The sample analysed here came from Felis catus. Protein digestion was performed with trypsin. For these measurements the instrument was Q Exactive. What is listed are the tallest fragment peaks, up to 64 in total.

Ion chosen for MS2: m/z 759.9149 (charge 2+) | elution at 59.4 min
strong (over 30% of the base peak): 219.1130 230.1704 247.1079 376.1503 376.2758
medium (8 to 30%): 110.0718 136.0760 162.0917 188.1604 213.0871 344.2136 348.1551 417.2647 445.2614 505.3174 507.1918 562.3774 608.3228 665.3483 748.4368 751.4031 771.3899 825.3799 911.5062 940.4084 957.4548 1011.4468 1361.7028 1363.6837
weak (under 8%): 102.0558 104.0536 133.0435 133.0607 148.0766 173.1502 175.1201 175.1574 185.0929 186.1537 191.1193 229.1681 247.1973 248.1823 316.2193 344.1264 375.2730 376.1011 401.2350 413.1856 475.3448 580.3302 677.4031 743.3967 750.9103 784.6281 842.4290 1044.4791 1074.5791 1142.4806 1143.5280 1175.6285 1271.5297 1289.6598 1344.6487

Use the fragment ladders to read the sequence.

Precursor m/z = 759.9149, charge = 2+, neutral mass = 1517.815 Da.

y ladder, read from the C-terminal end, beginning with water plus a proton (19.018):
y1 376.2758: +357.2580 = K(+229.16)
y2 475.3448: +99.0690 = V
y3 562.3774: +87.0326 = S
y4 677.4031: +115.0257 = D
y5 748.4368: +71.0337 = A
y6 911.5062: +163.0694 = Y
y7 1074.5791: +163.0729 = Y
y8 1175.6285: +101.0494 = T
From the last y ion to the intact peptide (MH+): 343.19 = N with the terminal +229.16

For the b series, read from the N-terminus and start from a proton (1.007):
b1 344.2136: +343.2063 = N with the terminal +229.16
b2 445.2614: +101.0478 = T
b3 608.3228: +163.0614 = Y
b4 771.3899: +163.0671 = Y
b5 842.4290: +71.0391 = A
b6 957.4548: +115.0258 = D
b7 1044.4791: +87.0243 = S
MH+ minus water minus the last b ion: 456.33 = a gap, perhaps K(+229.16) + V

The matched peptide reads (+229.16)-NTYYADSVK(+229.16) and has a calculated mass of 1517.813 Da.

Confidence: 0.99
Explained peaks:
| m/z | ion |
|---|---|
| 136.0760 | imm. Y |
| 230.1704 | whole tag |
| 316.2193 | a1 |
| 344.2136 | b1 |
| 376.2758 | y1 |
| 417.2647 | a2 |
| 445.2614 | b2 |
| 475.3448 | y2 |
| 562.3774 | y3 |
| 580.3302 | a3 |
| 608.3228 | b3 |
| 677.4031 | y4 |
| 743.3967 | a4 |
| 748.4368 | y5 |
| 750.9103 | precursor-H2O++ |
| 751.4031 | precursor-NH3++ |
| 771.3899 | b4 |
| 842.4290 | b5 |
| 911.5062 | y6 |
| 957.4548 | b6 |
| 1044.4791 | b7 |
| 1074.5791 | y7 |
| 1175.6285 | y8 |